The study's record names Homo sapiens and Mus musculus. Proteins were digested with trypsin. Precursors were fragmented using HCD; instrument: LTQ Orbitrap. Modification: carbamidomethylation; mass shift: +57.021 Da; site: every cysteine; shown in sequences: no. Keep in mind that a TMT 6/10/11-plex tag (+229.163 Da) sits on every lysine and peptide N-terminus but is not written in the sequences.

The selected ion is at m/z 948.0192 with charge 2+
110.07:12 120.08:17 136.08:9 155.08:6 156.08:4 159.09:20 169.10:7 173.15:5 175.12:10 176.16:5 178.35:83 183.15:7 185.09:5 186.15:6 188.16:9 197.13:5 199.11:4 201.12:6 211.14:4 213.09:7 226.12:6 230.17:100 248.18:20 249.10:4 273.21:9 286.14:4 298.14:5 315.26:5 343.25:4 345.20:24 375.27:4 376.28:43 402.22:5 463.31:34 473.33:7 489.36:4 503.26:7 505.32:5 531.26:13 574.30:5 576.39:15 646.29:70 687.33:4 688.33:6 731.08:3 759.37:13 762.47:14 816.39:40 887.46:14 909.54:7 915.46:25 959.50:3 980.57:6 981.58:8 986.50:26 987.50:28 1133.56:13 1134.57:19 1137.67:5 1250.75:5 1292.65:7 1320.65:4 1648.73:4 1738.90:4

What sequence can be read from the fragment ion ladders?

Taking the precursor at m/z 948.0192 with its charge of 2+, we get a neutral mass of 1894.024 Da.

The y-ion series, read from the C-terminus, with a start of 19.018 (water plus a proton):
y1 376.28: +357.26 = K(+229.16)
y2 463.31: +87.03 = S
y3 576.39: +113.08 = L/I
y4 762.47: +186.08 = W
y5 909.54: +147.07 = F
y6 980.57: +71.03 = A
Subtract the last y ion from the whole peptide (MH+): 914.46 = a gap (residues unknown)

The b-ion series, read from the N-terminus, with a start of 1.007 (one proton):
b1 345.20: +344.19 = perhaps D, after taking off the terminal +229.16
b2 402.22: +57.02 = G
b3 531.26: +129.04 = E
b4 646.29: +115.03 = D
b5 759.37: +113.08 = L/I
b6 816.39: +57.02 = G
b7 915.46: +99.07 = V
b8 986.50: +71.04 = A
b9 1133.56: +147.06 = F

What the steps support is [gap 344.19]GEDLGVAFWLSK; they leave the rest open. Any L could be I.

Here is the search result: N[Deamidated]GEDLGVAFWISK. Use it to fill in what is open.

344.19: [TMT6plex]-N[Deamidated], 344.190 by calculation
Whole peptide: calculated 1894.024 Da, measured 1894.024.

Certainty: 99%
Fragment ions: 120.08 = imm. F | 159.09 = imm. W | 201.12 = int. IS | 230.17 = whole tag | 286.14 = int. DLG | 345.20 = b1 | 376.28 = y1 | 402.22 = b2 | 463.31 = y2 | 503.26 = a3 | 531.26 = b3 | 576.39 = y3 | 646.29 = b4 | 759.37 = b5 | 762.47 = y4 | 816.39 = b6 | 887.46 = a7 | 909.54 = y5 | 915.46 = b7 | 980.57 = y6 | 986.50 = b8 | 987.50 = b8 13C | 1133.56 = b9 | 1134.57 = b9 13C